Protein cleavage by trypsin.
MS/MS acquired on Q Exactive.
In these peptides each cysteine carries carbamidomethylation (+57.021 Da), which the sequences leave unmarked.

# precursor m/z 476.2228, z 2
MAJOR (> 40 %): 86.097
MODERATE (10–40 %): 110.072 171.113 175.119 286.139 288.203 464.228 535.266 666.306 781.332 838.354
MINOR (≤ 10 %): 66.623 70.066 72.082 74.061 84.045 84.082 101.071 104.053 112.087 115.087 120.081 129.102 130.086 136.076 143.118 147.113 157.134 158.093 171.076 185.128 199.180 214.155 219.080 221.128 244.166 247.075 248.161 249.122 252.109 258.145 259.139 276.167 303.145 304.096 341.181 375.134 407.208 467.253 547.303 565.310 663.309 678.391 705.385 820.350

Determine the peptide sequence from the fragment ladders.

The precursor ion (m/z 476.2228, charge 2+) has a neutral mass of 950.431 Da.

Here is the y series, read from the C-terminus and starting from water plus a proton (19.018):
y1 175.119: +156.101 = R
y2 276.167: +101.048 = T
y3 407.208: +131.041 = M
y4 464.228: +57.020 = G
y5 535.266: +71.038 = A
y6 666.306: +131.040 = M
y7 781.332: +115.026 = D
y8 838.354: +57.022 = G
Going from the last y ion to the whole peptide (MH+): 113.08 = L/I

For the b series, read from the N-terminus and start from a proton (1.007):
b2 171.113: +170.106 = a mass that would fit A + V, or G + L/I
b3 286.139: +115.026 = D

Matched to LGDMAGMTR, 950.431 Da calc. The masses do not tell L from I, so that choice is not read from the ladders.

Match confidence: 0.99
Fragment assignments: y1 at 175.119; y2 at 276.167; y3 at 407.208; y4 at 464.228; y5 at 535.266; y6 at 666.306; y7 at 781.332; y8 at 838.354; b2 at 171.113; b3 at 286.139; y1-NH3 at 158.093; y2-NH3 at 259.139; y8-H2O at 820.350; a2 at 143.118; a3 at 258.145; internal-DM-CO at 219.080; internal-DM at 247.075; internal-GDM at 304.096; internal-GDMA at 375.134; imm. T at 74.061; imm. L/I at 86.097; imm. M at 104.053; imm. R-NH3 at 112.087